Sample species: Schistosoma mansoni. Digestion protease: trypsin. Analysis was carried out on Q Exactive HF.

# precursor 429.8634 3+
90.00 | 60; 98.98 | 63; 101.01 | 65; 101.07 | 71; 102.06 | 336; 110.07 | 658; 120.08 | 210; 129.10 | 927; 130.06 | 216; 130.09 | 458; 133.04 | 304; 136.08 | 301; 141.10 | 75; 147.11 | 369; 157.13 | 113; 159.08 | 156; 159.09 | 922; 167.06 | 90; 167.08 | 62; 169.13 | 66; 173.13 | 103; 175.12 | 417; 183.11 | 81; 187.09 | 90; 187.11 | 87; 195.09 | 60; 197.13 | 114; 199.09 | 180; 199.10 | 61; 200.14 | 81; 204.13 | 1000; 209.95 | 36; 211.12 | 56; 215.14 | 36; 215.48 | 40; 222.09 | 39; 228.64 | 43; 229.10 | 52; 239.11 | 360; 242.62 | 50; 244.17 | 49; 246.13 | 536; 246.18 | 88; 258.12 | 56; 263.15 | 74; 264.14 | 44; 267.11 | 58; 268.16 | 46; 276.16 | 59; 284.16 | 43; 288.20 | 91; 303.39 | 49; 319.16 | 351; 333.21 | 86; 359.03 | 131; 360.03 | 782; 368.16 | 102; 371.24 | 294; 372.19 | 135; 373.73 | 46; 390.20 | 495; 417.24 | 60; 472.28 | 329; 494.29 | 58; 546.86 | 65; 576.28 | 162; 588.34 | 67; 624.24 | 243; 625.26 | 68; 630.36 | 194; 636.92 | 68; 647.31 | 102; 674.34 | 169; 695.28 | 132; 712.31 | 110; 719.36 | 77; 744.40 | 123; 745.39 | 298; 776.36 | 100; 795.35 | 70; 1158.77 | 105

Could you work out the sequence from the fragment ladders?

The precursor's neutral mass is 1286.568 Da, given m/z 429.8634 and charge 3+.

The y-ion series, read from the C-terminus, with a start of 19.018 (water plus a proton):
y1 147.11: +128.09 = K
y2 204.13: +57.02 = G
y3 319.16: +115.03 = D
y4 390.20: +71.04 = A
y5 576.28: +186.08 = W
y6 647.31: +71.03 = A
y7 776.36: +129.05 = E
Remainder from the last y ion to MH+: 511.22 = a stretch of undetermined residues

Result: [511.22]EAWADGK, incomplete where a mass is shown.

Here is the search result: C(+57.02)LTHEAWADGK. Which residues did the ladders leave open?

511.22 Da is C(+57.02)LTH, whose residues add up to 511.221.
Peptide mass: 1286.571 Da (calculated).

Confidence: near certain
Labelled peaks: 102.06 immonium E; 110.07 immonium H; 129.10 y1-18; 130.09 y1-17; 133.04 a1; 147.11 y1; 159.09 immonium W; 187.09 y4-17(2+); 187.11 y2-17; 204.13 y2; 246.13 a2; 319.16 y3; 368.16 internal-THE; 372.19 y4-18; 390.20 y4; 576.28 y5; 647.31 y6; 712.31 b6; 776.36 y7